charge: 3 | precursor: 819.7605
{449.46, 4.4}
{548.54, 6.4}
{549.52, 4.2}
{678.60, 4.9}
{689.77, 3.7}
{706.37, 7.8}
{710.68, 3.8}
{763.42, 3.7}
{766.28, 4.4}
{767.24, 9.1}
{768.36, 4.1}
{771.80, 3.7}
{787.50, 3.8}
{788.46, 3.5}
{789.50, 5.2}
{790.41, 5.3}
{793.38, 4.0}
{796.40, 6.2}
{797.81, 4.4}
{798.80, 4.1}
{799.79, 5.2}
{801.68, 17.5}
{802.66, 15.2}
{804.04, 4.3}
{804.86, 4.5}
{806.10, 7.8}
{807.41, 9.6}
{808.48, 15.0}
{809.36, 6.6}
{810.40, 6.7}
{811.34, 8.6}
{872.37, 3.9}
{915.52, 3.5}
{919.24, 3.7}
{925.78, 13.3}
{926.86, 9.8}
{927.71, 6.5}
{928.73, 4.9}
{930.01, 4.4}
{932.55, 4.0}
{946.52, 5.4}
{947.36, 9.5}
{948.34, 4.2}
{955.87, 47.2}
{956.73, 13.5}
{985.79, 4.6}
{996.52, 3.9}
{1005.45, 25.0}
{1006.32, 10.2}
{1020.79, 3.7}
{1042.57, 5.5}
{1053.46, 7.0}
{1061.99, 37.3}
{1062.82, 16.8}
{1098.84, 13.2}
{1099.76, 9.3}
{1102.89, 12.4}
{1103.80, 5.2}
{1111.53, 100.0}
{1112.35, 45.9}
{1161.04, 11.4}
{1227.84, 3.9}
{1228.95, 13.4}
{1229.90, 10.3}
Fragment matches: 449.46 = b4, 548.54 = b5, 767.24 = b15^2+, 789.50 = y15^2+, 811.34 = y8-NH3, 925.78 = y9, 955.87 = y19^2+, 1005.45 = y20^2+, 1061.99 = y21^2+, 1111.53 = y22^2+, 1161.04 = y23^2+
What it could be: {"HVVLVGSMGGTNENHPLNLLGNGK": 0.99}
Matched intensity: 40%
Cleavages seen: 7 of 23
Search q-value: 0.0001
Measured neutral mass: 2456.260 Da
Order not shown by the fragments: G6-G9, G10-H15, P16-K24

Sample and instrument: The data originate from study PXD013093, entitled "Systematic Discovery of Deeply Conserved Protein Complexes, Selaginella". Sample: Selaginella moellendorffii. Peptides were generated by digestion with trypsin. Data were collected on Orbitrap Fusion Lumos. MS2 resolution: low (0.5 m/z tolerance).